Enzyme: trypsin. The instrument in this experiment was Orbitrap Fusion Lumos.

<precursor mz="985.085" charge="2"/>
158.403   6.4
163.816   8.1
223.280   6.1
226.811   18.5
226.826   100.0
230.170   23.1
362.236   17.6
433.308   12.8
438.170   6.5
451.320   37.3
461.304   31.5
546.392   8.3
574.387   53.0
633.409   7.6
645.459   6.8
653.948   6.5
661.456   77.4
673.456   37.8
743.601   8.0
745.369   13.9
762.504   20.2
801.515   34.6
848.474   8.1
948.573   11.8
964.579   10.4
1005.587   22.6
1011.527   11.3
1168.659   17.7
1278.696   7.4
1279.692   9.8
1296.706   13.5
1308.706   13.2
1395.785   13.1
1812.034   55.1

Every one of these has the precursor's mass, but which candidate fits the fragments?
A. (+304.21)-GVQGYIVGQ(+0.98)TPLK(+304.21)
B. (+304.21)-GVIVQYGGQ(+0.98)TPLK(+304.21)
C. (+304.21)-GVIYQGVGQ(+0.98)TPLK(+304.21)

B fits best. Matched b and y ions by option: 7 for A, 15 for B and 9 for C.

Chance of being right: 95%
Marked peaks: [(451.320, "y1"), (661.456, "y3"), (762.504, "y4"), (948.573, "y6"), (1005.587, "y7"), (1168.659, "y8"), (1296.706, "y9"), (1395.785, "y10"), (362.236, "b1"), (461.304, "b2"), (574.387, "b3"), (673.456, "b4"), (801.515, "b5"), (964.579, "b6"), (1308.706, "b10"), (1278.696, "y9-H2O"), (1279.692, "y9-NH3"), (433.308, "a2"), (546.392, "a3"), (645.459, "a4")]